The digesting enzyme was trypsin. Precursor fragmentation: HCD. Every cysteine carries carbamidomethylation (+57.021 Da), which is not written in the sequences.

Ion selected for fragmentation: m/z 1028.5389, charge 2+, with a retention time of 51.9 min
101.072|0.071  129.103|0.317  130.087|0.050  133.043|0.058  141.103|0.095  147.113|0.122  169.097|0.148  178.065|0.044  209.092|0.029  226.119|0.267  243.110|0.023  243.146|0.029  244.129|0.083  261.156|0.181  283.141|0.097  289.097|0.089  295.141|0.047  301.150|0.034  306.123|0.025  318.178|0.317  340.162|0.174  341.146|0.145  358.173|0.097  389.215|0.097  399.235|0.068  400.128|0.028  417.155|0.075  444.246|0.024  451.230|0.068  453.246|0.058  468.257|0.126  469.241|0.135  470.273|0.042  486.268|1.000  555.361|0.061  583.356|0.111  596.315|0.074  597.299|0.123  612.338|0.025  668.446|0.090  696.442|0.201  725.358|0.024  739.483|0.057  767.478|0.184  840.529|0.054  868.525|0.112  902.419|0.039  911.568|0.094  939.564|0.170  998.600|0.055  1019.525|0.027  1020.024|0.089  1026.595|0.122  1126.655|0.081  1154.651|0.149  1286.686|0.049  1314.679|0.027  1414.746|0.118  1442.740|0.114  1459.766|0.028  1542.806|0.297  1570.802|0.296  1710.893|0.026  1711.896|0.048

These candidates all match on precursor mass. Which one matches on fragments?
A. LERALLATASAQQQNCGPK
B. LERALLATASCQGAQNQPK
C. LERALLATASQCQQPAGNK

LERALLATASQCQQPAGNK, option C. Tally of matched b and y ions: 9 for A, 13 for B and 18 for C.

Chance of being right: 99%
Labelled peaks:
147.113	y1
261.156	y2
318.178	y3
389.215	y4
486.268	y5
902.419	y8
399.235	b3
470.273	b4
583.356	b5
696.442	b6
767.478	b7
868.525	b8
939.564	b9
1026.595	b10
1154.651	b11
1314.679	b12
1442.740	b13
1570.802	b14
129.103	y1-H2O
130.087	y1-NH3
243.146	y2-H2O
244.129	y2-NH3
301.150	y3-NH3
469.241	y5-NH3
597.299	y6-NH3
725.358	y7-NH3
453.246	b4-NH3
555.361	a5
668.446	a6
739.483	a7
840.529	a8
911.568	a9
998.600	a10
1126.655	a11
1286.686	a12
1414.746	a13
1542.806	a14
1019.525	p-H2O++
1020.024	p-NH3++
141.103	int. PA-CO
169.097	int. PA
226.119	int. QP
243.110	int. AGN
289.097	int. QC
340.162	int. PAGN
417.155	int. QCQ
101.072	immonium Q
133.043	immonium C(cam)